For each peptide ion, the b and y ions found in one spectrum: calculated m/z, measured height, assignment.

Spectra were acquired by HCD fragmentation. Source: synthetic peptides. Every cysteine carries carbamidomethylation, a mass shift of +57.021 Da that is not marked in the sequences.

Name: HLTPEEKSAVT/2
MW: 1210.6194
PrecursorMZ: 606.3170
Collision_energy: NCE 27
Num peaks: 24
110.071 18 imm(H)
120.066 3 y1
219.134 7 y2
251.150 100 b2
352.198 45 b3
377.203 1 y4
418.219 5 b7++
430.722 4 y8++
461.735 6 b8++
481.245 1 y9++
497.254 29 b9++
505.298 4 y5
537.787 26 y10++
546.788 58 b10++
578.293 7 b5
634.341 4 y6
707.336 15 b6
835.431 8 b7
860.436 33 y8
922.463 1 b8
961.484 45 y9
993.500 5 b9
1074.568 7 y10
1092.568 1 b10

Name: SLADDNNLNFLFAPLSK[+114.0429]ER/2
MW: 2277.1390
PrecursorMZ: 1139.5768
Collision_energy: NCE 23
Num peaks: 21
175.119 8 y1
304.162 6 y2
502.214 3 b5
546.299 5 y3
633.331 14 y4
730.300 5 b7
843.468 100 y6
888.973 13 y14++
914.505 77 y7
946.487 11 y15++
957.427 8 b9
1004.000 8 y16++
1039.519 18 y17++
1061.574 55 y8
1104.496 18 b10
1174.658 36 y9
1217.580 16 b11
1321.726 17 y10
1364.648 16 b12
1548.853 6 y12
1662.896 4 y13

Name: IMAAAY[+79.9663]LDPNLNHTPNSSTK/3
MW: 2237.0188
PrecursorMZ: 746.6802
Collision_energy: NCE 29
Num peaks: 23
147.113 3 y1
245.132 62 b2
248.160 3 y2
316.169 38 b3
387.206 10 b4
436.217 3 y8++
493.239 2 y9++
549.781 5 y10++
633.320 29 y6
655.328 100 y12++
701.273 3 b6
712.842 22 y13++
734.368 16 y7
769.384 21 y14++
871.427 4 y8
890.899 30 y15++
926.417 60 y16++
961.936 53 y17++
985.470 12 y9
997.454 90 y18++
1062.975 10 y19++
1309.650 39 y12
1424.676 7 y13

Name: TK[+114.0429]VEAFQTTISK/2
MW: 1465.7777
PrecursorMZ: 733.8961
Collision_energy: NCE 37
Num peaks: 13
147.113 100 y1
234.145 90 y2
344.193 73 b2
347.229 33 y3
443.261 64 b3
448.277 48 y4
549.324 39 y5
572.304 40 b4
643.341 21 b5
824.451 46 y7
895.488 40 y8
1024.531 62 y9
1123.599 70 y10

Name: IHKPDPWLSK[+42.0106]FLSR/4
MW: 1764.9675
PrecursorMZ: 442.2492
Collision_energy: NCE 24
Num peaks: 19
175.119 8 y1
188.121 4 y3++
251.150 14 b2
261.655 12 y4++
262.151 50 y2
296.166 9 b5++
375.235 76 y3
379.245 3 b3
437.732 15 b7++
494.274 42 b8++
522.303 100 y4
537.790 37 b9++
588.332 2 y9++
591.325 4 b5
622.843 28 b10++
692.409 8 y5
696.377 7 b11++
779.441 3 y6
874.457 3 b7

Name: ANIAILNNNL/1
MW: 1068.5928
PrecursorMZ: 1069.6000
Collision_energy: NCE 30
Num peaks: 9
186.087 19 b2
299.171 69 b3
360.188 6 y3
370.208 100 b4
483.293 51 b5
587.315 9 y5
596.377 13 b6
710.420 8 b7
824.462 8 b8

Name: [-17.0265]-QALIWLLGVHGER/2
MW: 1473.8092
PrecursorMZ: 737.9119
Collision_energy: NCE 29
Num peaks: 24
175.119 6 y1
296.160 10 b3
304.162 2 y2
327.670 1 y6++
361.183 18 y3
384.212 6 y7++
409.245 70 b4
440.754 7 y8++
498.242 33 y4
533.793 46 y9++
590.335 14 y10++
595.324 91 b5
597.310 12 y5
646.877 3 y11++
654.332 100 y6
708.408 29 b6
767.416 87 y7
821.492 5 b7
878.513 5 b8
880.500 71 y8
1066.579 64 y9
1114.641 4 b10
1179.663 3 y10
1300.705 2 b12

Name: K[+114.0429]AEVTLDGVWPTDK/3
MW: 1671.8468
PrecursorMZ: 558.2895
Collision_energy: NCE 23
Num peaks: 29
147.113 2 y1
230.624 2 y4++
262.140 2 y2
314.182 2 b2
322.174 3 b5++
323.663 18 y5++
363.187 4 y3
373.198 4 y6++
378.716 2 b6++
401.708 2 y7++
436.230 9 b7++
443.225 4 b3
459.222 4 y8++
460.240 47 y4
464.740 14 b8++
514.275 6 b9++
515.764 4 y9++
542.293 13 b4
607.314 6 b10++
643.341 33 b5
646.320 100 y5
745.388 8 y6
756.425 17 b6
802.409 23 y7
871.452 8 b7
917.436 30 y8
928.473 41 b8
1027.542 21 b9
1030.520 3 y9